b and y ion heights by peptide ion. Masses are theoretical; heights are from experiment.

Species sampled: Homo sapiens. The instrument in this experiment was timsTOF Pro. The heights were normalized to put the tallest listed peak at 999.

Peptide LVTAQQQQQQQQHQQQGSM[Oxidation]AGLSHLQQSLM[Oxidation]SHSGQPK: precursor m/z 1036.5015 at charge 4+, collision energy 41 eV
213.16 301 b2
314.21 495 b3
385.24 281 b4
513.30 553 b5
641.36 262 b6
740.37 456 y7
769.42 427 b7
773.89 97 b13++
837.92 291 b14++
887.40 116 y8
897.45 466 y16++
901.95 417 b15++
961.48 747 y18++
1025.54 252 b9
1038.00 999 b18++
1147.04 97 b20++
1171.05 524 y22++
1175.55 485 b21++

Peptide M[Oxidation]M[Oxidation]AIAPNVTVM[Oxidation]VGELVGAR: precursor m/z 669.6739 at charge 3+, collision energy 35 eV
303.18 430 y3
479.20 430 b4
550.24 999 b5
701.39 558 y7
761.33 465 b7
947.50 267 y9

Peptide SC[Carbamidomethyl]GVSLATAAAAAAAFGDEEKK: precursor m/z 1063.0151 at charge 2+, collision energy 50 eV
275.21 773 y2
404.16 746 b4
404.25 506 y3
491.19 999 b5
604.28 586 b6
648.32 759 y5
675.31 186 b7
705.34 813 y6
776.36 306 b8
847.40 666 b9
852.41 453 y7
989.47 373 b11
994.48 559 y9
1065.52 346 y10
1136.56 360 y11
1207.60 733 y12
1349.67 546 y14
1450.72 306 y15

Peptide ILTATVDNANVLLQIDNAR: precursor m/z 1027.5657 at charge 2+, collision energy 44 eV
227.18 203 b2
246.16 224 y2
328.22 338 b3
360.20 254 y3
399.26 205 b4
475.23 999 y4
500.31 312 b5
588.31 563 y5
599.38 261 b6
714.40 175 b7
716.37 561 y6
828.45 93 b8
829.45 438 y7
899.48 305 b9
942.54 345 y8
1013.53 100 b10
1041.61 149 y9
1112.59 238 b11
1155.65 35 y10
1225.68 137 b12
1226.69 165 y11
1338.76 114 b13
1340.73 102 y12
1455.76 119 y13
1466.82 88 b14
1554.82 98 y14
1655.87 140 y15

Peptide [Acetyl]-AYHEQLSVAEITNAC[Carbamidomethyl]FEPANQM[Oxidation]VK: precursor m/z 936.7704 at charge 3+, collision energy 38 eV
393.22 261 y3
402.21 381 y7++
521.25 314 b9++
521.28 381 y4
543.22 101 b4
585.77 521 b10++
620.28 265 y10++
635.32 265 y5
642.32 362 b11++
655.80 574 y11++
671.28 164 b5
692.84 314 b12++
706.36 290 y6
712.82 294 y12++
749.86 212 b13++
763.34 574 y13++
784.36 386 b6
785.38 121 b14++
803.41 999 y7
819.88 217 y14++
871.39 241 b7
932.45 63 y8
938.93 323 b16++
970.46 106 b8
1003.45 140 b17++
1041.50 285 b9
1079.52 309 y9
1170.54 208 b10
1239.55 174 y10
1266.60 101 y22++
1310.59 101 y11
1569.75 106 b14

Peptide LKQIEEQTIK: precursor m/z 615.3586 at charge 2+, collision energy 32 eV
242.19 336 b2
260.20 508 y2
361.24 532 y3
370.24 999 b3
483.33 311 b4
489.30 581 y4
618.35 213 y5
741.41 295 b6
747.39 712 y6
860.47 819 y7
970.52 180 b8
988.53 377 y8
1116.63 82 y9

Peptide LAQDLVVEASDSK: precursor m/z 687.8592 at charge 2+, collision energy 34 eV
234.14 669 y2
428.21 813 b4
436.20 728 y4
507.24 457 y5
541.30 474 b5
636.28 525 y6
640.37 93 b6
735.35 855 y7
834.42 999 y8
939.51 102 b9
947.50 356 y9
1062.53 728 y10
1190.59 288 y11
1261.63 474 y12

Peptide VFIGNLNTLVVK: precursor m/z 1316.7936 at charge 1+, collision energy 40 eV
458.33 687 y4
559.38 874 y5
644.38 983 b6
673.42 687 y6
900.55 734 y8
972.55 937 b9
1071.62 359 b10
1170.69 999 b11

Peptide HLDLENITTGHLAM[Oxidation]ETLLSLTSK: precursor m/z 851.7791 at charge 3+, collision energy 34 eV
251.15 474 b2
335.19 731 y3
366.18 999 b3
448.28 618 y4
479.26 577 b4
535.31 340 y5
547.78 803 b10++
608.30 391 b5
616.31 999 b11++
648.39 515 y6
672.85 731 b12++
708.37 741 b13++
722.35 268 b6
730.39 752 y13++
758.91 700 y14++
761.48 659 y7
781.89 937 b14++
835.43 288 b7
846.41 783 b15++
859.95 639 y16++
862.52 237 y8
953.47 268 b17++
973.52 422 y18++
991.57 237 y9
1037.53 433 b9
1038.04 402 y19++
1053.53 422 b19++
1094.55 556 b10
1094.58 566 y20++
1138.60 556 y10
1152.09 783 y21++
1160.60 113 b21++
1208.64 896 y22++
1209.64 618 y11
1231.61 216 b11

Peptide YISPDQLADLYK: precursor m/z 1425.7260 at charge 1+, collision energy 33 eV
364.19 999 b3
609.32 318 y5
817.41 560 b7
888.45 348 b8
1003.47 318 b9
1116.56 424 b10

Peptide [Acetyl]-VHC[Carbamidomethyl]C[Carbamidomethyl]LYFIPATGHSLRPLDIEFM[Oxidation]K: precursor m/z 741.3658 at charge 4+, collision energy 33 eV
294.15 197 y2
356.65 399 b5++
438.18 516 b6++
439.18 298 b3
441.22 292 y3
511.71 701 b7++
568.26 351 b8++
570.26 58 y4
599.21 276 b4
683.34 324 y5
712.29 340 b5
751.40 271 y12++
779.91 303 y13++
798.37 271 y6
830.43 340 y14++
843.38 159 b14++
865.95 393 y15++
875.35 590 b6
911.45 260 y7
914.47 999 y16++
971.02 239 y17++
1008.51 377 y8
1022.42 457 b7
1044.55 250 y18++
1135.51 207 b8

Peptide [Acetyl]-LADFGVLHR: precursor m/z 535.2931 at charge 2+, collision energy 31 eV
227.14 205 b2
312.18 312 y2
342.17 307 b3
425.26 495 y3
489.23 129 b4
524.33 164 y4
546.26 288 b5
581.35 999 y5
645.32 108 b6
728.42 431 y6
843.45 646 y7
914.48 299 y8